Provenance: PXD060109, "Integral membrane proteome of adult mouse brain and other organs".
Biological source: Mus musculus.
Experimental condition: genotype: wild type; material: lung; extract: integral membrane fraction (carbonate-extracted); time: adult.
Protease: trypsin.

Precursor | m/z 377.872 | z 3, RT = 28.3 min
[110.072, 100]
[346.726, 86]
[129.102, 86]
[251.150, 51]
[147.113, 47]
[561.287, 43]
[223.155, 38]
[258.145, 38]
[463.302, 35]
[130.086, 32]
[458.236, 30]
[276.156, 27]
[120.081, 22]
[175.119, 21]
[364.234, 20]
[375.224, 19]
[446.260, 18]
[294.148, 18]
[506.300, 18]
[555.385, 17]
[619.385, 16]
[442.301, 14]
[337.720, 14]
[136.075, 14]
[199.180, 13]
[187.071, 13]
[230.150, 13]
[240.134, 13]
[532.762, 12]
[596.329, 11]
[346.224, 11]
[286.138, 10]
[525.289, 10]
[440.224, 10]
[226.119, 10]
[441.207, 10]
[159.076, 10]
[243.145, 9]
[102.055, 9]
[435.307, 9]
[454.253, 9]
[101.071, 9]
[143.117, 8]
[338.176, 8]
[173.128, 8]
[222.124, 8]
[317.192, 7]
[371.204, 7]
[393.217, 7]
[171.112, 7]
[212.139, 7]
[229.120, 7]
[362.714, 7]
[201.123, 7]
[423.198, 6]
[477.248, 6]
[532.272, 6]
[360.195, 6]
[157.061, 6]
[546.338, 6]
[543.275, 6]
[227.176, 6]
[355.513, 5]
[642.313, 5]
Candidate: NKQSLDAVEK 99%
Calculated mass: 1130.5932 Da | Backbone bonds with an ion: 8 of 9 | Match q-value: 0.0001 | Protein: Carnitine O-palmitoyltransferase 1, liver isoform (Cpt1a, P97742) | Protein's organism: Mus musculus | Residues whose order the peaks leave open: N1-K2
Matched peaks:
| m/z | ion |
|---|---|
| 129.102 | y1-H2O+ |
| 147.113 | y1+ |
| 561.287 | y5+ |
| 258.145 | y2-H2O+ |
| 130.086 | y1-NH3+ |
| 458.236 | b4+ |
| 276.156 | y2+ |
| 375.224 | y3+ |
| 446.260 | y4+ |
| 286.138 | internal DAV |
| 440.224 | b4-H2O+ |
| 226.119 | b2-NH3+ |
| 441.207 | b4-NH3+ |
| 243.145 | b2+ |
| 102.055 | imm. E |
| 101.071 | imm. Q |
| 371.204 | b3+ |
| 543.275 | y5-H2O+ |